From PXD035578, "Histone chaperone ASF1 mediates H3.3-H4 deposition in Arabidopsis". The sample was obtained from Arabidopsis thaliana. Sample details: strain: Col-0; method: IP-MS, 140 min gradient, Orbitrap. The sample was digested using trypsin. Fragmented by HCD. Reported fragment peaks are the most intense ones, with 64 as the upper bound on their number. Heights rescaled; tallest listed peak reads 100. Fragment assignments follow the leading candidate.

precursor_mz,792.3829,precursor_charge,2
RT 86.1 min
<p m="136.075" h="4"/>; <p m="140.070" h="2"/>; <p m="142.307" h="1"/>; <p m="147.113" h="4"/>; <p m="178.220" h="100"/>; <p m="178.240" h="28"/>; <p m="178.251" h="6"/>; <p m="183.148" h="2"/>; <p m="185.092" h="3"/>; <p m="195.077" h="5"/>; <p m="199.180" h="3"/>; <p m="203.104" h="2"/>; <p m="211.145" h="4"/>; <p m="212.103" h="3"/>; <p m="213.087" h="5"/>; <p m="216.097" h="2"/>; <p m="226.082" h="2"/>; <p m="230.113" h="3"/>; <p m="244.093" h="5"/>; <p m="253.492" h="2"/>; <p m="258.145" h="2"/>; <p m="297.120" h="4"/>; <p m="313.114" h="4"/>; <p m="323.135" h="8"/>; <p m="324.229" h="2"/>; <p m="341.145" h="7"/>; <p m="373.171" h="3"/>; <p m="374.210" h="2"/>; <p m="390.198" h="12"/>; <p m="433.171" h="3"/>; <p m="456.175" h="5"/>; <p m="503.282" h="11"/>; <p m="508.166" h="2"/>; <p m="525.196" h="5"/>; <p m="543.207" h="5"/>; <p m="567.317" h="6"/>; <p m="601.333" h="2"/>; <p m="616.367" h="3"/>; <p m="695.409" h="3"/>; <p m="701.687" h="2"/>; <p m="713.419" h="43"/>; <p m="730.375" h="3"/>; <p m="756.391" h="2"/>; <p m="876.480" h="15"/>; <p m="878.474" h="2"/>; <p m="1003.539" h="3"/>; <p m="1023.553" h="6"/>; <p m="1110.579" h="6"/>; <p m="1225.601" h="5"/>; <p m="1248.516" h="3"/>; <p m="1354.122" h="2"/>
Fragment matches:
y1+ 147.113
y3+ 390.198
y4+ 503.282
y5+ 616.367
y6+ 713.419
y7+ 876.480
y8+ 1023.553
y9+ 1110.579
y10+ 1225.601
y2-H2O+ 258.145
y3-NH3+ 373.171
y6-H2O+ 695.409
b2-H2O+ 213.087
b3-H2O+ 341.145
b4-H2O+ 456.175
b5-H2O+ 543.207
a2+ 203.104
int. PLL 324.229
int. YPL 374.210
int. PLLNE 567.317
Imm-Y 136.075
Top candidate: ETQDSFYPLLNEK (very strong, 99%)
Modified residues: none
Theoretical neutral mass: 1582.7515 Da
Precursor mass error: -0.2 ppm
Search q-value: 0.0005
Measured neutral mass: 1582.751 Da
Cleavage: one end was not made by the enzyme